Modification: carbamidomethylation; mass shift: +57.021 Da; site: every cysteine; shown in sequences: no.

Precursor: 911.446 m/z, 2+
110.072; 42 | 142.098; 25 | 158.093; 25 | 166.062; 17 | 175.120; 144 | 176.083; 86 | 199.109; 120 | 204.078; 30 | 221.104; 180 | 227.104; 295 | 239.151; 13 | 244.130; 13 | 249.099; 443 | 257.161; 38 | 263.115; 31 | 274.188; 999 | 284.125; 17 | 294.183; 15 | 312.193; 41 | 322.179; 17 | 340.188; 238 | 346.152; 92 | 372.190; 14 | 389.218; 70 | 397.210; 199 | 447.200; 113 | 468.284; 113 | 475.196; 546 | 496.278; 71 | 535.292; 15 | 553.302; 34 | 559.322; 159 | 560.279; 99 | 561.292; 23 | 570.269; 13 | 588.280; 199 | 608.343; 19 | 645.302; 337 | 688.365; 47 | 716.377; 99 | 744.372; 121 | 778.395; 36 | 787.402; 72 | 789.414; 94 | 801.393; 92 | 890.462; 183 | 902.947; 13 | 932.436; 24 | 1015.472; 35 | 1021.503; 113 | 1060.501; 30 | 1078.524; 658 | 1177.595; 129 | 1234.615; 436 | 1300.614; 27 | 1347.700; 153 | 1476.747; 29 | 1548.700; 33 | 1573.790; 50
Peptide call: [-17.0265]-QHPELGVGMTTEGIDVR
ID confidence: 99%
Modified residues: cyclisation to pyroglutamate on the N-terminus
Bond coverage: 14 of 16
Taxon: Homo sapiens
Precursor neutral mass: 1820.877 Da
Matched peaks:
110.072 immonium H
158.093 y1-NH3
175.120 y1
199.109 internal PE-CO
221.104 a2
227.104 internal PE
249.099 b2
257.161 y2-NH3
274.188 y2
322.179 internal PEL-H2O
340.188 internal PEL
346.152 b3
372.190 y3-NH3
389.218 y3
397.210 internal PELG
447.200 a4
475.196 b4
496.278 internal PELGV
553.302 internal PELGVG
559.322 y5
570.269 b5-H2O
588.280 b5
645.302 b6
688.365 y6
716.377 a7
744.372 b7
778.395 y15-H2O^2
787.402 y15^2
789.414 y7
801.393 b8
890.462 y8
932.436 b9
1015.472 b10-H2O
1021.503 y9
1078.524 y10
1177.595 y11
1234.615 y12
1347.700 y13
1476.747 y14
1548.700 b15
1573.790 y15

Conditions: The material is from Homo sapiens. Peptides were produced with trypsin as the protease. Fragmentation was carried out by HCD.